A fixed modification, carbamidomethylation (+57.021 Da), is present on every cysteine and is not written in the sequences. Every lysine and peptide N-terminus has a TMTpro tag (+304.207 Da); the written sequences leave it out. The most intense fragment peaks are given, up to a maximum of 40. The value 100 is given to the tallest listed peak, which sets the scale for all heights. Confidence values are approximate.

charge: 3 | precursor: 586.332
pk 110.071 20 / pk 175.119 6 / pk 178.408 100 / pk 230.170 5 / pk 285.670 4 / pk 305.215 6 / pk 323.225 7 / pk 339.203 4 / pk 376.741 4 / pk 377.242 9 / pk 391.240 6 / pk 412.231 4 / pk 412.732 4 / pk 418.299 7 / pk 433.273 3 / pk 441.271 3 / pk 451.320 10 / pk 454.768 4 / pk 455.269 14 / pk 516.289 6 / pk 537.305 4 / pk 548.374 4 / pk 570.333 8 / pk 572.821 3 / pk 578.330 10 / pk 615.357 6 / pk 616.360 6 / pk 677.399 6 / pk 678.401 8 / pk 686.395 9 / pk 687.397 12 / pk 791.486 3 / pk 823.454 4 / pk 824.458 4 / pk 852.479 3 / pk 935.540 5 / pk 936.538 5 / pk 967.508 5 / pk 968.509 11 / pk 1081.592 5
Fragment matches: y1 +R = 175.119, y5 = 516.289, y6 +V = 615.357, y7 +A = 686.395, y8 +H = 823.454, y8(2+) = 412.231, y10 +GS = 967.508, b1 +L = 418.299, b2 +C = 578.330, b3 +V = 677.399, immonium H = 110.071, cleaved tag = 305.215, y8 13C = 824.458
Likeliest peptide: LCVIGSHAVNGVAR, 0.99
Calculated monoisotopic mass: 1755.9739 Da
Intensity explained: 27%
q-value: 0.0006
Taxon: Homo sapiens
Neutral mass: 1755.974 Da
Stretches of unproven order: G5-S6, N10-A13

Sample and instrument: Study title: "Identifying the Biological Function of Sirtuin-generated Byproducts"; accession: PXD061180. Sample origin: Homo sapiens. The sample: strain: HCT116; material: cell lysate; extract: soluble fraction after 48-58 °C heat gradient; multiplexed treatments: water control, O-acetyl-ADP-ribose, ADP-ribose, nicotinamide, NAD, AMP (1 mM each). Protein cleavage by trypsin. Acquisition: HCD on Orbitrap Fusion Lumos.